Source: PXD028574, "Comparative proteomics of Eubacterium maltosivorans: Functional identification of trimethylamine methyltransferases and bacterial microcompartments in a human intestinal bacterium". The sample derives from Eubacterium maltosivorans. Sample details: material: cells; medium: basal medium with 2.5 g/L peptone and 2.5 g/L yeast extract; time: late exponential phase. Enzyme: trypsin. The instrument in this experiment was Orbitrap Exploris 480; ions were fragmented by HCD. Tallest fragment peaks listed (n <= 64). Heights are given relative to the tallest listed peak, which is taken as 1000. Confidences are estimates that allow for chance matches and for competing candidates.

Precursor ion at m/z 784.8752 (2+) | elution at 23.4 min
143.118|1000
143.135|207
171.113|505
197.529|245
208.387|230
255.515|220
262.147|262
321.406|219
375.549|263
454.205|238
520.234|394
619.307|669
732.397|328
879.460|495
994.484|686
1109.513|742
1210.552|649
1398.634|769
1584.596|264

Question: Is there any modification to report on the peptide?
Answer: No modifications to list.

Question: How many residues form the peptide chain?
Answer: The peptide has 14 residues.

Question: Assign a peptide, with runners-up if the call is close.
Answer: AVSTTDDFIVEESR
Chance of being right: 99%

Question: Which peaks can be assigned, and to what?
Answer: a2 143.12 | b2 171.11 | y2 262.15 | y4 520.23 | y5 619.31 | y6 732.40 | y7 879.46 | y8 994.48 | y9 1109.51 | y10 1210.55 | y12 1398.63

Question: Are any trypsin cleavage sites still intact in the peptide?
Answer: No missed sites.